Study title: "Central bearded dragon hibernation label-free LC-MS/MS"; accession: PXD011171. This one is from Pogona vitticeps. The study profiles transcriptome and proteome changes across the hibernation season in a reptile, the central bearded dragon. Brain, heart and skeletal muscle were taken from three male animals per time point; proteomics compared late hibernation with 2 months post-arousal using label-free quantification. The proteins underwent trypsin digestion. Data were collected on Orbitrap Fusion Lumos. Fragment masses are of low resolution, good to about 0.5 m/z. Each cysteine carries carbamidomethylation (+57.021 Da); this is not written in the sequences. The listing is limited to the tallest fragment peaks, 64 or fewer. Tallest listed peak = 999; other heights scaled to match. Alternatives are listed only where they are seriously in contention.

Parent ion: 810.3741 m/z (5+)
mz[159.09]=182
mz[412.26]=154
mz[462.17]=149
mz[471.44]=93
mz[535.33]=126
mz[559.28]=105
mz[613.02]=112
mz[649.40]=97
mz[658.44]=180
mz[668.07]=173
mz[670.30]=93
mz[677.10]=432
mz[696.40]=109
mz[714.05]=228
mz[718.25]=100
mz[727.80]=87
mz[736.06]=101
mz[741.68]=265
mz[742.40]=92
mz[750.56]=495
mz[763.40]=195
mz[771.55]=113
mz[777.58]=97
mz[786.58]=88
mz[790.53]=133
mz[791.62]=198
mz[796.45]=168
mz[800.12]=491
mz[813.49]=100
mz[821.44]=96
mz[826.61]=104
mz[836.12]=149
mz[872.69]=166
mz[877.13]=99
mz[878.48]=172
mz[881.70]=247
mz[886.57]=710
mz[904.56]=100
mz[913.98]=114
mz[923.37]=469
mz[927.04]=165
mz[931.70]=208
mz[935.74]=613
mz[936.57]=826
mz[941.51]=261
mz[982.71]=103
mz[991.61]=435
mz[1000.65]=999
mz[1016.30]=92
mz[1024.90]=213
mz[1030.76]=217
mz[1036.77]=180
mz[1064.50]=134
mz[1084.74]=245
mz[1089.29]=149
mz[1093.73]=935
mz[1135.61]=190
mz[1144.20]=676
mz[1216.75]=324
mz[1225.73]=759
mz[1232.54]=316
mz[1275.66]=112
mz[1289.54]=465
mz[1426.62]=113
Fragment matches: 535.33 = y4; 649.40 = y5 +N; 763.40 = y6 +N; 878.48 = y7 +D; 1064.50 = y9 +EG; 1232.54 = y11 +PA; 1289.54 = y12 +G; 1426.62 = y13 +H; 714.05 = y13++; 771.55 = y14++ +D; 886.57 = y16++ +TE; 935.74 = y17++ +V; 1000.65 = y18++ +E; 1093.73 = y19++ +W; 1144.20 = y20++ +T; 1225.73 = y21++ +Y; 1036.77 = y27+++; 813.49 = b7; 941.51 = b8 +Q; 471.44 = b8++; 613.02 = b11++ +PGE; 677.10 = b12++ +Q; 750.56 = b13++ +F; 800.12 = b14++ +V; 881.70 = b15++ +Y; 1024.90 = b17++ +TW; 927.04 = y17-H2O++; 991.61 = y18-H2O++; 696.40 = b6-H2O; 796.45 = b7-NH3; 1135.61 = y10 or y20-NH3++; 159.09 = immonium W
Top hit: QKKDDVVQPGEQFVYTWEVTEDHGPAEGDNNCVTR
Confidence in the match: confident
Next best: none close
Modified residues: only the fixed ones
Elemental formula: C173H259N49O62S
Precursor error: +0.0 ppm
Matched intensity: 65%
Protein match: ferroxidase (CP, A0ABM5G3C7)
Residues: 145-179
Residues the ladder does not order: Q1-V7, P9-E11, T20-E21, P25-A26, E27-G28, C32-R35